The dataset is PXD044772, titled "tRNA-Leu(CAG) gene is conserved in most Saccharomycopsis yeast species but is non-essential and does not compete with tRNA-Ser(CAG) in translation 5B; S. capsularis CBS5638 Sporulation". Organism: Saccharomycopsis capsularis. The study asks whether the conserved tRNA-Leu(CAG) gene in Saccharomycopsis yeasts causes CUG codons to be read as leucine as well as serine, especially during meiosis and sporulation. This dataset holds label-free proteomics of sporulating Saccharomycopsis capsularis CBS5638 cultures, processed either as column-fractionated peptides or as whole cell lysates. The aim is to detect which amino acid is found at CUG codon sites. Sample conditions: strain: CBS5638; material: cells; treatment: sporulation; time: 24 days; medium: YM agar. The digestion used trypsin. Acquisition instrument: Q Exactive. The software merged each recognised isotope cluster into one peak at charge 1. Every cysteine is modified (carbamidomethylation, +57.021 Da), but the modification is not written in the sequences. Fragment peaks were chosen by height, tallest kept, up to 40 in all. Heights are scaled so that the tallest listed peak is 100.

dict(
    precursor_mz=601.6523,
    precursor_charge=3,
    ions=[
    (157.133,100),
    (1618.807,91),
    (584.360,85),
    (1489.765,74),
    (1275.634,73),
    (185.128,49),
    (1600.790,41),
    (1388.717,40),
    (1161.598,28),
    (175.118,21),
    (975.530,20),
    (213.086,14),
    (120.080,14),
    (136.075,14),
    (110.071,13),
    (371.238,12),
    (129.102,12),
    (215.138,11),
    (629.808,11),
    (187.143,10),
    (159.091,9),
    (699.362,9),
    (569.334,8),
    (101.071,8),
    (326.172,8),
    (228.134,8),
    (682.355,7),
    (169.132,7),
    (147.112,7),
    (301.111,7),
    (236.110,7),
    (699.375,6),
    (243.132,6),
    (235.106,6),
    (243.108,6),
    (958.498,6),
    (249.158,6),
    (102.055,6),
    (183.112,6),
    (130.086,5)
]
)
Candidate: ALETLNGEYLDGRPVR 99%
Error: +1.6 ppm
Share of listed intensity explained: 84%
Bonds covered: 10 of 15
Protein match: Nsr1 protein (DASC09_047680, A0AAV5QRA1)
Residues: 371-386
Neutral mass: 1801.935 Da
Order taken from the database: A1-L2, Y9-D11, G12-R13, P14-V15
Interpreted peaks:
102.06,immonium E
136.08,immonium Y
157.13,a2
175.12,y1
185.13,b2
187.14,internal TL-CO
215.14,internal TL
228.13,internal LN
243.13,internal LE
301.11,internal NGE
371.24,y3
584.36,y5
629.81,y11-NH3(2+)
682.36,y6-NH3
699.36,b7
958.50,y8-NH3
975.53,y8
1161.60,y10
1275.63,y11
1388.72,y12
1489.77,y13
1600.79,y14-H2O
1618.81,y14